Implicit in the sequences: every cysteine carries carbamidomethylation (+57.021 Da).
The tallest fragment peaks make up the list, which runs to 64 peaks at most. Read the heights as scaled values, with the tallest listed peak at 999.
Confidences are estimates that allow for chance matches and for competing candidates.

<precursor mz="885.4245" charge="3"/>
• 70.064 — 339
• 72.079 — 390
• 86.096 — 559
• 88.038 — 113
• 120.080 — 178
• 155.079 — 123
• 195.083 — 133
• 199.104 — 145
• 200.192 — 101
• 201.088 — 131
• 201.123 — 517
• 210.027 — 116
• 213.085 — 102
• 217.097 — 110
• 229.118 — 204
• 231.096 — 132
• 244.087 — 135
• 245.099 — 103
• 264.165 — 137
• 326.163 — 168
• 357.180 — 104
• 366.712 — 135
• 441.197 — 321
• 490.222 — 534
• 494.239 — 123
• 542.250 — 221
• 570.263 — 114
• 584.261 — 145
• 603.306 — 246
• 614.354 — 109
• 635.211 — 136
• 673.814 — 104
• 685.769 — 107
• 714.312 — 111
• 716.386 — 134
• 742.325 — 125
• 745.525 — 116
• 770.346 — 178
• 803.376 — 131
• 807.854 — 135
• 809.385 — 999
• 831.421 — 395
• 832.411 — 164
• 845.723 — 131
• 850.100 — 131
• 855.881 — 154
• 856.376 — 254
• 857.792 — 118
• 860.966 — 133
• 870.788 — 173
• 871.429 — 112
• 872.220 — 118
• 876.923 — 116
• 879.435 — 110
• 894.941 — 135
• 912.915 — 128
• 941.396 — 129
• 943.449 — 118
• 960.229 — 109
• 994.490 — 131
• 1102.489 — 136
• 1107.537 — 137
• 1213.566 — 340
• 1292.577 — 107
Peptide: DLPDEVTPHYDLGEELDIIDEAR
Confidence: 90%
PTMs: none
Error: +4.6 ppm
Explained intensity: 50%
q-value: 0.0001
From protein: Serine--tRNA ligase (serS, I3R646)
Protein positions: 136-158
Taxon: Haloferax mediterranei
Order not fixed by the main ion series: D1-L2, P3-D4, E5-T7, P8-Y10, D11-E15, D20-R23
Peak annotations:
- y21^3+, 809.39
- imm. L/I, 86.10
- y4, 490.22
- a2, 201.12
- y7, 831.42
- imm. V, 72.08
- y21^2+, 1213.57
- imm. P, 70.06
- b4, 441.20
- b15^2+ isotope, 856.38
- y5, 603.31
- b2, 229.12
- b7, 770.35
- b15^2+, 855.88
- b10^2+, 584.26
- y19^2+, 1107.54
- y6, 716.39
- a1, 88.04

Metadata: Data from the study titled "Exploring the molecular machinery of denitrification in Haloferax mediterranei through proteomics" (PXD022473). Species sampled: Haloferax mediterranei ATCC 33500. The sample: strain: R-4 (ATCC 33500); material: membrane fraction (detergent micelles); genotype: wild type; treatment: anaerobic with 50 mM nitrate (denitrifying); time: 6 days anaerobic incubation; medium: 20% salt water with 0.5% yeast extract; extract: Triton X-100 solubilised membrane proteins; method: reversed-phase peptide LC, positive ESI QTOF, Auto MS/MS. The proteins underwent trypsin digestion. Precursor fragmentation: CID.